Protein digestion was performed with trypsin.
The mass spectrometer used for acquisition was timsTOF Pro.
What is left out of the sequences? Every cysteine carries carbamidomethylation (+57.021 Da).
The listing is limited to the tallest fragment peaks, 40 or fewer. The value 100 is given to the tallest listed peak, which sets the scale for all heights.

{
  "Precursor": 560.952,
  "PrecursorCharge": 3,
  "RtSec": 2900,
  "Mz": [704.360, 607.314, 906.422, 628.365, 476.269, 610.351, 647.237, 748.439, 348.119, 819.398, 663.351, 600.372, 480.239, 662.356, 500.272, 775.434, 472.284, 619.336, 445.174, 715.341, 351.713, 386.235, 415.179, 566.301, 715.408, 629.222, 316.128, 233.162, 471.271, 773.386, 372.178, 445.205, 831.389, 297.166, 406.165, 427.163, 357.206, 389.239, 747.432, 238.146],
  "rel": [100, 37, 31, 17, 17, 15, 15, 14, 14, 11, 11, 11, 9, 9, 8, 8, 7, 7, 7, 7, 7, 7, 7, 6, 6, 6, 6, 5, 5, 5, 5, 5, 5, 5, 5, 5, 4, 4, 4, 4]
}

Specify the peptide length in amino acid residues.
14 residues long.

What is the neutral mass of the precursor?
That works out to 1679.834 Da: (m/z − 1.00728) × 3.

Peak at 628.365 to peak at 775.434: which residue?
Gap: 147.069 | Match: phenylalanine (F) | Residue mass: 147.068

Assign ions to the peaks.
y3 +EIK (389.239); y4 +S (476.269); y5 +M (607.314); y6 +P (704.360); y7 +D (819.398); y8 +S (906.422); b3 +KKE (386.235); b5 +EL (628.365); b6 +F (775.434); y8-NH3²⁺ (445.205); b5-H2O (610.351); b8-H2O²⁺ (480.239); a5 (600.372); internal MSE (348.119); internal EEL (372.178); internal PMSE (445.174); internal KEEL (500.272)

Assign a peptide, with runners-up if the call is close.
KKEELFSDPMSEIK
Confidence: 99%

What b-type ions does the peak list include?
b3, b5 and b6.

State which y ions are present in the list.
y3, y4, y5, y6, y7 and y8.

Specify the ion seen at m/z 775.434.
What appears at m/z 775.434 is b6, namely the first 6 residues (KKEELF), charge 1+.

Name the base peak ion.
Identity of m/z 704.360: y6 - the last 6 residues (PMSEIK), charge 1+.